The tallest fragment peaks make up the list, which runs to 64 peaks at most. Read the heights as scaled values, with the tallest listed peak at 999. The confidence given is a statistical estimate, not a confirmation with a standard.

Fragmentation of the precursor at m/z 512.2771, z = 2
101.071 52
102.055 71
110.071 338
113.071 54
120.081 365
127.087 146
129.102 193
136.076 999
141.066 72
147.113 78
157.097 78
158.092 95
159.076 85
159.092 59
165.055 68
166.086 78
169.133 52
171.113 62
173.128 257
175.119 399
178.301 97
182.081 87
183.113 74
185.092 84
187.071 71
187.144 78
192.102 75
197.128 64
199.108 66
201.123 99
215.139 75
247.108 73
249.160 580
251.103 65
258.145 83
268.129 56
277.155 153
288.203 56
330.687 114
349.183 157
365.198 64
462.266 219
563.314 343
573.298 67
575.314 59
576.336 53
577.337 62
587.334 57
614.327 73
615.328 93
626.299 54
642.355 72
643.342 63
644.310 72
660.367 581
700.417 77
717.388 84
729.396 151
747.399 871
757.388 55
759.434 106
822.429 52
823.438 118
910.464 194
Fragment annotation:
175.119 y1+
349.183 y3+
462.266 y4+
563.314 y5+
660.367 y6+
330.687 y6++
747.399 y7+
910.464 y8+
277.155 b2+
158.092 y1-NH3+
642.355 y6-H2O+
643.342 y6-NH3+
365.198 y7-H2O++
249.160 a2+
157.097 int SP-CO
171.113 int PT-CO
173.128 int LS-CO
183.113 int LS-H2O
185.092 int SP
187.144 int TL-CO
197.128 int TL-H2O
199.108 int PT
201.123 int LS
215.139 int TL
251.103 int YS
136.076 imm Y
Interpretation: LYSPTLSSR
Probability correct: 99%
Chemical formula: C45H74N12O15; Theoretical neutral mass: 1022.5397 Da; Intensity explained: 62%; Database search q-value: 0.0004; Protein: Uncharacterized protein (O3P69_020071, A0AAW0TKJ7); Residues: 192-200; Protein's organism: Scylla paramamosain

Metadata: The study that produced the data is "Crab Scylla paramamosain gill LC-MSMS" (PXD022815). The sample was sourced from Scylla paramamosain. Proteins were digested with trypsin. Mass spectrometer: Orbitrap Fusion Lumos. Fragmentation method: HCD.